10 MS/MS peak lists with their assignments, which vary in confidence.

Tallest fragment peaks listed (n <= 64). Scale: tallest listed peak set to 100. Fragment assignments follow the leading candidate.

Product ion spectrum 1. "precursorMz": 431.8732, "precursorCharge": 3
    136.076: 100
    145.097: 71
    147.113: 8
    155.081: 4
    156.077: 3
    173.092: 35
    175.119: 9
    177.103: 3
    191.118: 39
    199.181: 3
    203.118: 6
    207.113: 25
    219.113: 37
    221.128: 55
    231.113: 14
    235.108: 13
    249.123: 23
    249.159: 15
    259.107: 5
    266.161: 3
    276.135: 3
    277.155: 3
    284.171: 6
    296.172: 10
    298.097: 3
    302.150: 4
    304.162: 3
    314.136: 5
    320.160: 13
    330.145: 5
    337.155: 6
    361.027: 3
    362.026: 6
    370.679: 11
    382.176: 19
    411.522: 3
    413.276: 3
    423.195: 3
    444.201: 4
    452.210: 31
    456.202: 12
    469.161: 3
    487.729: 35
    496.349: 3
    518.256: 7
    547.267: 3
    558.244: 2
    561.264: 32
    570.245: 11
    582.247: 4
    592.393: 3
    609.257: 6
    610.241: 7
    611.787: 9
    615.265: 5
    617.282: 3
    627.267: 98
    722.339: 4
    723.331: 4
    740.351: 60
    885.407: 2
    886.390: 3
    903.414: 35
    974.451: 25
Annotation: {"136.076": "Y immonium", "145.097": "a2+", "147.113": "y1+", "155.081": "b2-H2O+", "173.092": "b2+", "191.118": "internal-FA-CO", "207.113": "internal-AY-CO", "219.113": "internal-FA", "221.128": "internal-TF-CO", "231.113": "internal-TF-H2O", "235.108": "internal-AY", "249.123": "internal-TF", "249.159": "internal-YI-CO", "266.161": "y2-H2O+", "277.155": "internal-YI", "284.171": "y2+", "298.097": "internal-C(+57.02)H", "302.150": "b3-H2O+", "314.136": "y5++", "320.160": "b3+", "370.679": "y6++", "382.176": "internal-FAY", "444.201": "y3+", "452.210": "y7++", "487.729": "y8++", "558.244": "y4+", "561.264": "y9++", "609.257": "y5-H2O+", "610.241": "y5-NH3+", "611.787": "y10++", "627.267": "y5+", "722.339": "y6-H2O+", "723.331": "y6-NH3+", "740.351": "y6+", "885.407": "y7-H2O+", "886.390": "y7-NH3+", "903.414": "y7+", "974.451": "y8+"}
Best match: ATFAYIS(-18.01)NC(+57.02)HK (prob. 0.90)

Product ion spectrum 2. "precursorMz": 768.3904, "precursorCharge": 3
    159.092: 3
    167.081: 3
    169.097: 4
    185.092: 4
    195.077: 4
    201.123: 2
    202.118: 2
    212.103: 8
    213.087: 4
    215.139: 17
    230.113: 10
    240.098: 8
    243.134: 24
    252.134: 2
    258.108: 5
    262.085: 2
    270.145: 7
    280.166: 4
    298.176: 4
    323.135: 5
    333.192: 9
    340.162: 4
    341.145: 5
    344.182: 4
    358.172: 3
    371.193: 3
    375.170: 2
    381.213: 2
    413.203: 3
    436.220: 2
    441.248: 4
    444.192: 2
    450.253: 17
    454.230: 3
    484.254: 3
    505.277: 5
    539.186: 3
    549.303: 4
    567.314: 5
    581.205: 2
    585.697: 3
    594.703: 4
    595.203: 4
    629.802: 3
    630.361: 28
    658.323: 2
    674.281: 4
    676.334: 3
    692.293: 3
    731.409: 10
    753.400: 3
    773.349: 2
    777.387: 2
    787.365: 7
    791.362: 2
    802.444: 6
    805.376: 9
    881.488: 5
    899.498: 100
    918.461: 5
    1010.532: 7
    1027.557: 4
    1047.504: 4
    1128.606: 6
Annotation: {"159.092": "W immonium", "167.081": "internal-PS-H2O", "169.097": "internal-PA", "185.092": "internal-PS", "201.123": "internal-SL", "202.118": "internal-QT-CO", "212.103": "internal-QT-H2O", "215.139": "a2+", "230.113": "internal-QT", "240.098": "internal-EQ-H2O", "243.134": "b2+", "252.134": "internal-PAT-H2O", "258.108": "internal-EQ", "262.085": "internal-SC(+71.04)", "270.145": "internal-PAT", "280.166": "internal-PSL-H2O", "298.176": "internal-PSL", "333.192": "y2+", "340.162": "internal-QTQ-H2O", "344.182": "b3+", "358.172": "internal-QTQ", "371.193": "internal-LEQ", "375.170": "internal-C(+71.04)SL", "413.203": "b4-H2O+", "441.248": "y8-H2O++", "450.253": "y8++", "454.230": "internal-PATPS", "484.254": "internal-PSLW", "505.277": "y9-H2O++", "567.314": "internal-PATPSL", "630.361": "y5+", "674.281": "b6-H2O+", "692.293": "b6+", "731.409": "y6+", "787.365": "b7-H2O+", "802.444": "y7+", "805.376": "b7+", "881.488": "y8-H2O+", "899.498": "y8+", "918.461": "b8+", "1010.532": "y9-NH3+", "1027.557": "y9+", "1047.504": "b9+", "1128.606": "y10+"}
Best match: IETSC(+71.04)SLLEQTQPATPSLWK (prob. 0.75)

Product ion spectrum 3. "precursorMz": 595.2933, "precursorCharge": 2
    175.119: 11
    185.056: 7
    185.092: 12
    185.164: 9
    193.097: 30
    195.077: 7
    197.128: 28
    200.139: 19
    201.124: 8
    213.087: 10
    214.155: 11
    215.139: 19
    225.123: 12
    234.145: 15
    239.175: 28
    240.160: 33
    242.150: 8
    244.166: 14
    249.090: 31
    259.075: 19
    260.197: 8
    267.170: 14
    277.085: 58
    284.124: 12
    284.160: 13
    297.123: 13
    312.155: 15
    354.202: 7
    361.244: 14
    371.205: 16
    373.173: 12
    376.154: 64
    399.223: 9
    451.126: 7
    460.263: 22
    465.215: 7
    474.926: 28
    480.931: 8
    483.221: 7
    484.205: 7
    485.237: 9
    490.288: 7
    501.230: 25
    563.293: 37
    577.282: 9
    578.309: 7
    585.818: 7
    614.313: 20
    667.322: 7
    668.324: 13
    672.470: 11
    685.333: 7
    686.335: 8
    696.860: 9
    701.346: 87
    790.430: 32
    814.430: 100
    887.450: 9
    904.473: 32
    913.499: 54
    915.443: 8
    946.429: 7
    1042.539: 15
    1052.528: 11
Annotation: {"201.124": "internal-IS", "213.087": "b2-CH4SO+", "214.155": "internal-LQ-CO", "242.150": "internal-LQ", "249.090": "a2+", "259.075": "b2-H2O+", "277.085": "b2+", "312.155": "b3-CH4SO+", "373.173": "y3+", "376.154": "b3+", "483.221": "y4-H2O+", "484.205": "y4-NH3+", "501.230": "y4+", "563.293": "precursor-CH4SO++", "614.313": "y5+", "701.346": "y6+", "814.430": "y7+", "913.499": "y8+", "1042.539": "y9+"}
Best match: M(+15.99)EVISLQN(-17.03)EK (prob. 0.55) or M(+15.99)EVISLQ(-17.03)NEK (prob. 0.15)
Too few site-determining ions to place the modification firmly.

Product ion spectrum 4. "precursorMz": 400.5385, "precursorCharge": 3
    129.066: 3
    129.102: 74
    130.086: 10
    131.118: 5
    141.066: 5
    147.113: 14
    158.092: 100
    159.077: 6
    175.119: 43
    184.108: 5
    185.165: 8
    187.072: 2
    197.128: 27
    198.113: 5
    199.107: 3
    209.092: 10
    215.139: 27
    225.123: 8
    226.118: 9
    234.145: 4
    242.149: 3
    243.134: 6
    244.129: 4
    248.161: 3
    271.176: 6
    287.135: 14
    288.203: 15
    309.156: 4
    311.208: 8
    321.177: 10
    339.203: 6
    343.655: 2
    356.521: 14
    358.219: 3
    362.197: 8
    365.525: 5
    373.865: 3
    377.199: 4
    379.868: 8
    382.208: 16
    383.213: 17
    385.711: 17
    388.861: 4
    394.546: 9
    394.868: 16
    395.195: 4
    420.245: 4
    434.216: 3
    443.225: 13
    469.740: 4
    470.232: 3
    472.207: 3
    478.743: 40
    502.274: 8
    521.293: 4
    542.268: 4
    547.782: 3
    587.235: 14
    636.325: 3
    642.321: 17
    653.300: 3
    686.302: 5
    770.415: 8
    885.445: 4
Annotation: {"158.092": "y1-NH3+", "159.077": "internal-AD-CO", "175.119": "y1+", "187.072": "internal-AD", "226.118": "b2-H2O+", "242.149": "internal-QI", "244.129": "b2+", "271.176": "y2-NH3+", "288.203": "y2+", "362.197": "y9+++", "377.199": "y6-NH3++", "385.711": "y6++", "434.216": "y7-H2O++", "443.225": "y7++", "469.740": "y8-H2O++", "470.232": "y8-NH3++", "478.743": "y8++", "642.321": "y5+", "770.415": "y6+", "885.445": "y7+"}
Best match: DKADKD(-18.01)EQIR (prob. 0.50) or DKADKDE(-18.01)QIR (prob. 0.40)
Too few site-determining ions to place the modification firmly.

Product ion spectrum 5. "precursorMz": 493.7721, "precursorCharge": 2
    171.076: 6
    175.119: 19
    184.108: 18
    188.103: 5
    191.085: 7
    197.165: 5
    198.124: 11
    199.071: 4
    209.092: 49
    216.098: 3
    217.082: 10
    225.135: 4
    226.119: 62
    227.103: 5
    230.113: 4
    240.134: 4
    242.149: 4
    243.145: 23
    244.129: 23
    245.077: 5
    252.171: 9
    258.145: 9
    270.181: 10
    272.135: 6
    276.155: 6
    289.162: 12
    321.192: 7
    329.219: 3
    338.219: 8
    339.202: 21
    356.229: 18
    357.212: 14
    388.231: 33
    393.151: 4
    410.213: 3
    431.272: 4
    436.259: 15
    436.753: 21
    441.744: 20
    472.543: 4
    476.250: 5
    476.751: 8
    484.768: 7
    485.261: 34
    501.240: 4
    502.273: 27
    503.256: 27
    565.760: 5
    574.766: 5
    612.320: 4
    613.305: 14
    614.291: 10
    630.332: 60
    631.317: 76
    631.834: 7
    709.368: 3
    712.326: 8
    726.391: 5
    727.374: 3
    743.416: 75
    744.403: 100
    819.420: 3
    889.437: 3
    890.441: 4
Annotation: {"175.119": "y1+", "225.135": "b2-H2O+", "226.119": "b2-NH3+", "242.149": "internal-LQ", "243.145": "b2+", "272.135": "y2-NH3+", "289.162": "y2+", "338.219": "b3-H2O+", "339.202": "b3-NH3+", "356.229": "b3+", "388.231": "y3+", "436.753": "y7++", "484.768": "precursor-H2O++", "485.261": "precursor-NH3++", "503.256": "y4+", "614.291": "y5-NH3+", "631.317": "y5+", "727.374": "y6-NH3+", "744.403": "y6+"}
Best match: NKLQN(+0.98)VNR (prob. 0.45) or NKLQ(+0.98)NVNR (prob. 0.30) or N(+0.98)KLQNVNR (prob. 0.20)
Too few site-determining ions to place the modification firmly.

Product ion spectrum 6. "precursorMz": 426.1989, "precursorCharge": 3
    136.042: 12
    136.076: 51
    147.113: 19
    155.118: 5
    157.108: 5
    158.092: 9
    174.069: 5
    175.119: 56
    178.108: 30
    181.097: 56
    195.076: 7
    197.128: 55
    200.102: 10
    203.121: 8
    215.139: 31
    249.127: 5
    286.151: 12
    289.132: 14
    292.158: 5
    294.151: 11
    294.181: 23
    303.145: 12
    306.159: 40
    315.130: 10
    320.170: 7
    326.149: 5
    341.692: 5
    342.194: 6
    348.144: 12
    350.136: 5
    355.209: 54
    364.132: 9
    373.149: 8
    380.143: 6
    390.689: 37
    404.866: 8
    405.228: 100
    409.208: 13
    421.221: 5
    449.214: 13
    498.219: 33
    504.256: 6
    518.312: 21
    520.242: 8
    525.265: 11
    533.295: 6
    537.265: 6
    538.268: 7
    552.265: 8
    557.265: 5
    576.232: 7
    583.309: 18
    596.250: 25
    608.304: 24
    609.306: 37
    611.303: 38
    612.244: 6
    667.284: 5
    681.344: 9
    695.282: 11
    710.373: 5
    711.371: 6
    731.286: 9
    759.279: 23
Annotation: {"136.076": "Y immonium", "157.108": "y1-H2O+", "158.092": "y1-NH3+", "175.119": "y1+", "289.132": "y2-NH3+", "303.145": "b2-NH3+", "306.159": "y2+", "320.170": "b2+", "380.143": "b5++", "404.866": "precursor-CH4SO+++", "405.228": "y3+", "421.221": "a3+", "449.214": "b3+", "518.312": "y4+", "525.265": "y8-CH4SO++", "557.265": "y8++", "596.250": "b4+", "681.344": "y5+", "695.282": "b5-CH4SO+", "731.286": "a5+", "759.279": "b5+"}
Best match: YREM(+15.99)M(+31.99)IVMR (prob. 0.90)

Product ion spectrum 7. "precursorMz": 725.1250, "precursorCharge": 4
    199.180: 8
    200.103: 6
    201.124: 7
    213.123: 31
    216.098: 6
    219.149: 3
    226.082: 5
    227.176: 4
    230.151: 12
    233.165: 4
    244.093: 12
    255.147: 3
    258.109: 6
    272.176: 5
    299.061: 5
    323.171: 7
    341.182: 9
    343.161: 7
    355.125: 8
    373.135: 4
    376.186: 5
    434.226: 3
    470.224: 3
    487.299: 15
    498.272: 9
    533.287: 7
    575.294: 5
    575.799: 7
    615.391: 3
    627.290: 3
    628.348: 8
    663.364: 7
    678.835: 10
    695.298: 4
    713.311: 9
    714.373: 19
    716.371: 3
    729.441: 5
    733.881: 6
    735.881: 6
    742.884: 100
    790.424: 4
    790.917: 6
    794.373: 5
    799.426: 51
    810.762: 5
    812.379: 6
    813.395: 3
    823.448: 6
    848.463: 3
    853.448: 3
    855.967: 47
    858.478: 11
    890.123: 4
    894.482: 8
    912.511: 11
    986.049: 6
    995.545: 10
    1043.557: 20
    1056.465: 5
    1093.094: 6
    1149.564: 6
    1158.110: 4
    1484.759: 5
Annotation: {"199.180": "internal-IL-CO", "200.103": "internal-AQ", "213.123": "b2+", "216.098": "internal-EN-CO", "226.082": "internal-EN-H2O", "227.176": "internal-IL", "244.093": "internal-EN", "258.109": "internal-QE", "323.171": "b3-H2O+", "341.182": "b3+", "343.161": "internal-NEV", "355.125": "internal-ENE-H2O", "373.135": "internal-ENE", "376.186": "internal-DFI", "470.224": "b4+", "487.299": "y4+", "498.272": "y8++", "533.287": "y14+++", "615.391": "y5+", "628.348": "y10++", "695.298": "b6-H2O+", "713.311": "b6+", "714.373": "y12++", "729.441": "y6+", "733.881": "y13-H2O++", "742.884": "y13++", "790.424": "y14-H2O++", "790.917": "y14-NH3++", "794.373": "b7-H2O+", "799.426": "y14++", "812.379": "b7+", "855.967": "y15++", "858.478": "y7+", "912.511": "y16++", "986.049": "y17++", "995.545": "y8+", "1043.557": "y18++", "1056.465": "b9-H2O+", "1093.094": "y19++", "1484.759": "y13+"}
Best match: (+27.99)-LAQENEVDFILLGGDLFHENKPSRK (prob. 0.75)

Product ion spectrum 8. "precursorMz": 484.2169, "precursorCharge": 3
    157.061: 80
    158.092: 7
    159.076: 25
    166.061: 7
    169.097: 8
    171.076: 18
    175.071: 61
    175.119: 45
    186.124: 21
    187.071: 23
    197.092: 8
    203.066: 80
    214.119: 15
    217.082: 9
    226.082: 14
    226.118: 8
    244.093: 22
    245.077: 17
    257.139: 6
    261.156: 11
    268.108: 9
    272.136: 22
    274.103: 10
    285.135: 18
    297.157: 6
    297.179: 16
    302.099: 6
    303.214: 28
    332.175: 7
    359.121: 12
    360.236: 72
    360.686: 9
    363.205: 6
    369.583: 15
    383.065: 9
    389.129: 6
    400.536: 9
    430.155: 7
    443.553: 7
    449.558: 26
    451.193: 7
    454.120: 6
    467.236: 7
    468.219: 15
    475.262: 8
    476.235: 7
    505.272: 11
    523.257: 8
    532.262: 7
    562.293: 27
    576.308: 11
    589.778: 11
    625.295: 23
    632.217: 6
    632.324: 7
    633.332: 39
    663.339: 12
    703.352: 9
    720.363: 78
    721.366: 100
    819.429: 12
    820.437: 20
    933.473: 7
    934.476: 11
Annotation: {"158.092": "y1-NH3+", "175.071": "a2+", "175.119": "y1+", "203.066": "b2+", "274.103": "b3+", "302.099": "internal-DAD", "359.121": "internal-DEN", "360.236": "y2+", "360.686": "y6++", "389.129": "b4+", "430.155": "internal-ADEN", "467.236": "y8++", "475.262": "y3+", "562.293": "y4+", "632.217": "b6+", "633.332": "y5+", "720.363": "y6+", "819.429": "y7+", "933.473": "y8+"}
Best match: SDADENVSASDK(+57.02)R (prob. 0.70)

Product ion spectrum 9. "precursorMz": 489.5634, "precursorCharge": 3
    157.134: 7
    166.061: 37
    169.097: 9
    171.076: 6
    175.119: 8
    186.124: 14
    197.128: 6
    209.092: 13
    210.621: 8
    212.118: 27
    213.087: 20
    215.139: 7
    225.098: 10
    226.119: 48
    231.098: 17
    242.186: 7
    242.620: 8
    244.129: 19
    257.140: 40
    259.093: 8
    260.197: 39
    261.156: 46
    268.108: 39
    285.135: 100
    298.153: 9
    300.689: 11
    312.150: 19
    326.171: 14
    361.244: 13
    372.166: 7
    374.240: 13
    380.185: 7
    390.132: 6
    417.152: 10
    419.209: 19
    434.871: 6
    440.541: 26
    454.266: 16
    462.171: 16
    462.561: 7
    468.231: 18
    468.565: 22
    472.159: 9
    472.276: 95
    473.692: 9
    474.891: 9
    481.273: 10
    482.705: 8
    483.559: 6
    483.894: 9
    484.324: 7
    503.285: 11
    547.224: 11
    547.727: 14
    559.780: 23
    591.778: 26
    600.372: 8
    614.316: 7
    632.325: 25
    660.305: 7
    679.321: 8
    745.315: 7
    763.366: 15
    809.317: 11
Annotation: {"244.129": "y2-NH3+", "257.140": "a2+", "261.156": "y2+", "285.135": "b2+", "372.166": "b3+", "374.240": "y3+", "390.132": "internal-MEE", "440.541": "y10+++", "468.231": "precursor-CH4SO+++", "468.565": "precursor-CH4SO+++ isotope", "482.705": "b7++", "483.559": "precursor-H2O+++", "483.894": "precursor-H2O+++ isotope", "503.285": "y4+", "547.224": "b8++", "547.727": "b8++ isotope", "559.780": "y9-CH4SO++", "591.778": "y9++", "614.316": "y5-H2O+", "632.325": "y5+", "660.305": "y10++", "763.366": "y6+"}
Best match: FHSM(+15.99)K(+57.02)MEEINK (prob. 0.85)

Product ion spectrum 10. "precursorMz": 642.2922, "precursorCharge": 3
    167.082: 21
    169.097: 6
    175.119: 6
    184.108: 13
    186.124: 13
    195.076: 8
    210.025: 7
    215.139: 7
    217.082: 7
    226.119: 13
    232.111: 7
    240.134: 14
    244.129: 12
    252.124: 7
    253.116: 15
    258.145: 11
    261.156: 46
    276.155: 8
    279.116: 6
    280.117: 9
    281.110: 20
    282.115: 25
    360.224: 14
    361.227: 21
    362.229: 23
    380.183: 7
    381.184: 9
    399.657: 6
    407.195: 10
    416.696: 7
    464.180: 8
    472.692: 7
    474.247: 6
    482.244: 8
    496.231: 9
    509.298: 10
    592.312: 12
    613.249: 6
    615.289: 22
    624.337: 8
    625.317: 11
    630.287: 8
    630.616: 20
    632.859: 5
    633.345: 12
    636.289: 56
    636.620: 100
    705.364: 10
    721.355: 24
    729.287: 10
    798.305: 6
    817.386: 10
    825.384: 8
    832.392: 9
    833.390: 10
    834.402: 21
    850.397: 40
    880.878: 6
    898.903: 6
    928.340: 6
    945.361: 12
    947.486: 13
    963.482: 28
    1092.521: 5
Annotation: {"217.082": "internal-SE", "232.111": "a2+", "244.129": "internal-KD", "258.145": "y2-H2O+", "276.155": "y2+", "407.195": "y3+", "416.696": "y6-H2O++", "472.692": "b8-H2O++", "482.244": "y7++", "592.312": "y4+", "636.289": "precursor-H2O+++", "636.620": "precursor-NH3+++", "721.355": "y5+", "729.287": "b6-NH3+", "832.392": "y6-H2O+", "833.390": "y13++", "850.397": "y6+", "880.878": "b14-H2O++", "898.903": "y14++", "945.361": "b8-NH3+", "963.482": "y7+", "1092.521": "y8+"}
Best match: QMEKDNSELEEK(+57.02)MEK (prob. 0.85)

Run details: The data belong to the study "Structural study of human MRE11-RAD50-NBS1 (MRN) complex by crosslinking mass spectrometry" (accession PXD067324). Taxon: Homo sapiens. MRN (Expi293F) with 80 bp dsDNA, ATP and ATM crosslinked with BS3, SDS-PAGE, in-gel trypsin digestion, C18 StageTips; EASY-nLC 1200 55 cm C18 column, Orbitrap Exploris 480 DDA top10, stepped HCD; xiSEARCH crosslink search. Digested with trypsin. Instrument: Orbitrap Exploris 480. Note that fragments of known charge are reported as if singly charged.